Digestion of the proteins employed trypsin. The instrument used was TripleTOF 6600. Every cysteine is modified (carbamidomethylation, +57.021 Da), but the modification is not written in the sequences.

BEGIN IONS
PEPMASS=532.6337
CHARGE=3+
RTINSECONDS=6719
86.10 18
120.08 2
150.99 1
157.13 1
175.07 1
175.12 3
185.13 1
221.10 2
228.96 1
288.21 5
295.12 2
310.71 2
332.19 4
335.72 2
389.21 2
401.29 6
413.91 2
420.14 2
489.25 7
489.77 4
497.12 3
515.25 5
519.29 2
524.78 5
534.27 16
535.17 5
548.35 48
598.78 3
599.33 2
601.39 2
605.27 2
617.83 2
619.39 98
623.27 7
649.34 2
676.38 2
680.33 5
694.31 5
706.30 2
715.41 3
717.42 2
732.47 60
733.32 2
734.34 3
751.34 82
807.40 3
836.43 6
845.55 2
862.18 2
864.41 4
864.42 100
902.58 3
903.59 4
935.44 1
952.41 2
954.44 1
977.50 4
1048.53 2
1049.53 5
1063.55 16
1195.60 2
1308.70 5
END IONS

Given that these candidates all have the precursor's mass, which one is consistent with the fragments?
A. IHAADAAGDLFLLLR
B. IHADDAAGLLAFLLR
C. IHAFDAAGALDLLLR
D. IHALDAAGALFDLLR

B, i.e. IHADDAAGLLAFLLR. Match counts for b and y ions: 6 for A, 18 for B, 5 for C and 6 for D.

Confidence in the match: very strong
Fragment assignments: 864.42 (b(9)); 619.39 (y(5)); 751.34 (b(8)); 732.47 (y(6)); 548.35 (y(4)); 86.10 (imm(L/I)); 623.27 (b(6)); 489.25 (b(10) 2+); 401.29 (y(3)); 288.21 (y(2)); 694.31 (b(7)); 1308.70 (b(13)); 524.78 (b(11) 2+); 977.50 (b(10)); 175.12 (y(1)); 902.58 (y(8)); 1048.53 (b(11)); 120.08 (imm(F)); 605.27 (b(6)-H2O); 733.32 (b(8)-H2O); 845.55 (y(7)); 1195.60 (b(12)); 185.13 (int LA)